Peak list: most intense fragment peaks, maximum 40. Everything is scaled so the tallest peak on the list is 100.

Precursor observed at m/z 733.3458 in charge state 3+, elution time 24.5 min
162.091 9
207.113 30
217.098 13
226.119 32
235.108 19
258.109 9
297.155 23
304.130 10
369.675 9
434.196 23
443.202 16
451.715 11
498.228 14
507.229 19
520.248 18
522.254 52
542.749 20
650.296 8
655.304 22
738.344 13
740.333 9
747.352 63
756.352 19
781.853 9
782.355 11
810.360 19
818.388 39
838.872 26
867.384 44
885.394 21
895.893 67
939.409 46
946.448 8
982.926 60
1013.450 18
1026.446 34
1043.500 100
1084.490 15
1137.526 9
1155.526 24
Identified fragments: y(6) (650.296) | y(7) +P (747.352) | y(8) +A (818.388) | y(9) +Q (946.448) | y(10) +P (1043.500) | y(10)(2+) (522.254) | b(7) (655.304) | b(8) +T (756.352) | b(9) +E (885.394) | b(9)(2+) (443.202) | b(10) +Q (1013.450) | b(10)(2+) (507.229) | b(11) +A (1084.490) | b(11)(2+) (542.749) | b(12) +A (1155.526) | b(3)-H2O(2+) (162.091) | b(8)-H2O (738.344) | b(8)-H2O(2+) (369.675) | b(9)-H2O (867.384) | b(9)-H2O(2+) (434.196) | b(10)-H2O(2+) (498.228) | b(12)-H2O (1137.526) | PQ internal (226.119) | EQ internal (258.109) | APQ internal (297.155)
Peptide candidates:
- [Delta:H(2)C(2)]-KGEGDAATEQAAPQAPASSEEK, probability 50%
- something unlisted, probability 50%
Neutral mass: 2197.016 Da

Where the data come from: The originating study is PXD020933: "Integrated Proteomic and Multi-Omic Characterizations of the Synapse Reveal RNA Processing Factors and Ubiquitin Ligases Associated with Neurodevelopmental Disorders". Organisms in this study: Homo sapiens and Mus musculus. PSD fractionation (sucrose/Triton/deoxycholate) or antibody immunoprecipitation from cortex lysate; SDS-PAGE, gel slices trypsin-digested, peptides extracted, stage-tip desalting; nanoLC (EASY-nLC1200) on Q Exactive Plus Orbitrap. Conditions of this sample: strain: hiPSC-derived induced neurons; material: induced neurons; time: 3 weeks; extract: postsynaptic density fraction. Digestion of the proteins employed trypsin. Ions fragmented via HCD.